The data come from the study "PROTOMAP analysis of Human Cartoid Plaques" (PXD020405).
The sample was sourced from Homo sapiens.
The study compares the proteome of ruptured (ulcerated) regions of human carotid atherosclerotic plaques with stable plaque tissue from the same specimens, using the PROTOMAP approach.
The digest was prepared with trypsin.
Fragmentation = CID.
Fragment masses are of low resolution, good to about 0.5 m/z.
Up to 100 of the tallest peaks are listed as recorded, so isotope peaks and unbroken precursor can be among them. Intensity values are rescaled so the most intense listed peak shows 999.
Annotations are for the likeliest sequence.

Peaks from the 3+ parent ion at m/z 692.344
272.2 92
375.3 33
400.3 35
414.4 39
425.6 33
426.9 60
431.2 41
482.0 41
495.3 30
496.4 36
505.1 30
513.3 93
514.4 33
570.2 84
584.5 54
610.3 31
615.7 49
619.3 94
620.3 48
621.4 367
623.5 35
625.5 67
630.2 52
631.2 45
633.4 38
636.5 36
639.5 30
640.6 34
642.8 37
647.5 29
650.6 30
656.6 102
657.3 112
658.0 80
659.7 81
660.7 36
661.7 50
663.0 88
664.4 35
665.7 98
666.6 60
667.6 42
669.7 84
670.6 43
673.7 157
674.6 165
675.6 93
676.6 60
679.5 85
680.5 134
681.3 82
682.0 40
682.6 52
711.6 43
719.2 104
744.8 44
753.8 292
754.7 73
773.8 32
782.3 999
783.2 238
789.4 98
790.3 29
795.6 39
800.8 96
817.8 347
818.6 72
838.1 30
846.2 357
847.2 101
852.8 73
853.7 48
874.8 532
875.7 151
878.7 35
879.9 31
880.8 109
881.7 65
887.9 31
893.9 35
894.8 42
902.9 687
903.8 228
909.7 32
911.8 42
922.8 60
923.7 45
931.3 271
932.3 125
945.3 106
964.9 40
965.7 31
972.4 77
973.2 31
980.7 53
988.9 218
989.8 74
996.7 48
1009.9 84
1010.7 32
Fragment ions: 782.3 = y13^2 | 817.8 = y14^2 +A | 874.8 = y15^2 +N | 931.3 = y16^2 +I | 621.4 = y16^3 | 988.9 = y17^2 +D | 659.7 = y17^3 | 513.3 = b5 | 610.3 = b6 +P | 680.5 = b13-18^2 or y5-18 | 514.4 = b5 isotope
Top hit: VDINAPDVD[Carbamidomethyl]VQGPDWHLK
Chance of being right: 55%
Other contenders: VD[Carbamidomethyl]INAPDVDVQGPDWHLK, probability 15%; VDINAPD[Carbamidomethyl]VDVQGPDWHLK, probability 10%; VDINAPDVDVQGPDWH[Carbamidomethyl]LK, probability 5%; something else, probability 15%
Same sequence; the site is what is uncertain.
Observed mass: 2074.010 Da